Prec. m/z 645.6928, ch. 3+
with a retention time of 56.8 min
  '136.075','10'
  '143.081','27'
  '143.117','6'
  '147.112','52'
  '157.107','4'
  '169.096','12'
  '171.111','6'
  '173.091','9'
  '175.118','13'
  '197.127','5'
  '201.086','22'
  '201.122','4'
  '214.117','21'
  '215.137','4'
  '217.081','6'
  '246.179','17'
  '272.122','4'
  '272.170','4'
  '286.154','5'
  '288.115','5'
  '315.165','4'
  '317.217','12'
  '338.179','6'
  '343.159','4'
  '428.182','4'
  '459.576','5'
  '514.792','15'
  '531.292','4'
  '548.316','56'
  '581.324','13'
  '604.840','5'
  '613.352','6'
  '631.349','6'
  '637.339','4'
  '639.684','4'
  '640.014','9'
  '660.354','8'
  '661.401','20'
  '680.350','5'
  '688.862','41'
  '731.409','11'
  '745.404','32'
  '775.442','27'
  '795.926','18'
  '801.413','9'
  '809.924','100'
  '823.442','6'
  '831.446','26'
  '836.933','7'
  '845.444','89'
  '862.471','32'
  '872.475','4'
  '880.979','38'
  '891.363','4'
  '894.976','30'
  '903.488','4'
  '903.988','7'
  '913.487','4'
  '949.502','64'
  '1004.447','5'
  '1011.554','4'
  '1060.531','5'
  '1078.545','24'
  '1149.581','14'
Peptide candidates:
1. RVIVTTSRDYQGLEAVK (0.90)
Modifications: none | Error: -1.0 ppm | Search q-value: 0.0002
Ions assigned:
ion	m/z
imm. Y	136.075
int GL-CO	143.117
y1	147.112
int GL	171.111
int EA-CO	173.091
int EA	201.086
int VT	201.122
y2	246.179
y3	317.217
b9++	514.792
precursor-H2O+++	639.684
precursor-NH3+++	640.014
b11++	660.354
b12-NH3++	680.350
b12++	688.862
b13++	745.404
b14-NH3++	801.413
b14++	809.924
y15-H2O++	831.446
b15-NH3++	836.933
b15++	845.444
y16-H2O++	880.979
b16++	894.976
b9-NH3	1011.554
Further peaks fit a co-eluting peptide: AAAESSNLPLYR, 2+, precursor 646.34. Ions: b2 143.081, y1 175.118, b3 214.117, y2 338.179, b4 343.159, y4 548.316, y5 661.401, y6 775.442, y7 862.471, y8 949.502, y9 1078.545, y10 1149.581

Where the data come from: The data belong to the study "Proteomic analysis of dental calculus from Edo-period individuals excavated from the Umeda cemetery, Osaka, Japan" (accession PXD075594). Sample details: organism: Homo sapiens; material: dental calculus (archaeological). Proteolytic enzyme: trypsin. The measurements used Q Exactive Plus as the mass spectrometer and HCD for fragmentation.